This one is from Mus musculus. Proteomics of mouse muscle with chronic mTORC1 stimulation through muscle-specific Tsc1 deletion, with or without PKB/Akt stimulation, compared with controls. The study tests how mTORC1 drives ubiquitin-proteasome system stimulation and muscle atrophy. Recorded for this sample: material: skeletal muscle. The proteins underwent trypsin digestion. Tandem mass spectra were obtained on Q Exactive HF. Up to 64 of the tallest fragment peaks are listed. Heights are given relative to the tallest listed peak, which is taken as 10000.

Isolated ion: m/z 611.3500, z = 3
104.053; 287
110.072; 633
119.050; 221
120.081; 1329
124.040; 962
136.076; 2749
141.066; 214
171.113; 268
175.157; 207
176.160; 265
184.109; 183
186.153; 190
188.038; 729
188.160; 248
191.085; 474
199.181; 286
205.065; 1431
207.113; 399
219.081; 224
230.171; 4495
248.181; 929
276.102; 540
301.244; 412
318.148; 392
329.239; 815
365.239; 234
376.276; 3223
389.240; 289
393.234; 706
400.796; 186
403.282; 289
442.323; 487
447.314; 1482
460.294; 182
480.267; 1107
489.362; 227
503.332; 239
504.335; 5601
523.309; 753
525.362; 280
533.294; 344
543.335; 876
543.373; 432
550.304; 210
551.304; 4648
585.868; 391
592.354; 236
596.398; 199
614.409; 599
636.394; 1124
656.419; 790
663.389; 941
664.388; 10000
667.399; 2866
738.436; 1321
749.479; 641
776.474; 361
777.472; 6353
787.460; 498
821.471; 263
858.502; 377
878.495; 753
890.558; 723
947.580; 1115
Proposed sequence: (tmt)-YSALIIGM(ox)AYGAK(tmt) - 90%
Mods: a TMT 6/10/11-plex tag on the N-terminus, oxidation on M8 and a TMT 6/10/11-plex tag on K13; Chemical formula: C79[13C]8H140N16[15N]2O22S; Precursor error: -2.1 ppm; Intensity explained: 77%; Bonds covered: 12 of 12; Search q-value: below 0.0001; From protein: ATP synthase F(0) complex subunit e, mitochondrial (Atp5me, Q06185); Residues: 16-28; Measured neutral mass: 1831.028 Da
Marked peaks:
104.053; 287 [immonium M]
110.072; 633 [unassigned]
119.050; 221 [unassigned]
120.081; 1329 [unassigned]
124.040; 962 [unassigned]
136.076; 2749 [immonium Y]
141.066; 214 [unassigned]
171.113; 268 [internal IG]
175.157; 207 [unassigned]
176.160; 265 [unassigned]
184.109; 183 [unassigned]
186.153; 190 [unassigned]
188.038; 729 [unassigned]
188.160; 248 [unassigned]
191.085; 474 [internal M(ox)A-CO]
199.181; 286 [unassigned]
205.065; 1431 [internal GM(ox)]
207.113; 399 [unassigned]
219.081; 224 [internal M(ox)A]
230.171; 4495 [intact tag]
248.181; 929 [unassigned]
276.102; 540 [internal GM(ox)A]
301.244; 412 [unassigned]
318.148; 392 [internal IGM(ox)]
329.239; 815 [unassigned]
365.239; 234 [a1]
376.276; 3223 [y1]
389.240; 289 [unassigned]
393.234; 706 [b1]
400.796; 186 [unassigned]
403.282; 289 [unassigned]
442.323; 487 [unassigned]
447.314; 1482 [y2]
460.294; 182 [unassigned]
480.267; 1107 [b2]
489.362; 227 [unassigned]
503.332; 239 [unassigned]
504.335; 5601 [y3]
523.309; 753 [a3]
525.362; 280 [unassigned]
533.294; 344 [b3-H2O]
543.335; 876 [unassigned]
543.373; 432 [unassigned]
550.304; 210 [unassigned]
551.304; 4648 [b3]
585.868; 391 [unassigned]
592.354; 236 [unassigned]
596.398; 199 [unassigned]
614.409; 599 [unassigned]
636.394; 1124 [a4]
656.419; 790 [unassigned]
663.389; 941 [unassigned]
664.388; 10000 [b4]
667.399; 2866 [y4]
738.436; 1321 [y5]
749.479; 641 [a5]
776.474; 361 [unassigned]
777.472; 6353 [b5]
787.460; 498 [unassigned]
821.471; 263 [y6-CH4SO]
858.502; 377 [unassigned]
878.495; 753 [y7-CH4SO]
890.558; 723 [b6]
947.580; 1115 [b7]
Looks chimeric with: (tmt)-VVDLM(ox)AYMASK(tmt)E, charge 3, m/z 611.00; its peaks: b3 543.335, y3 592.354, b4 656.419, y4 663.389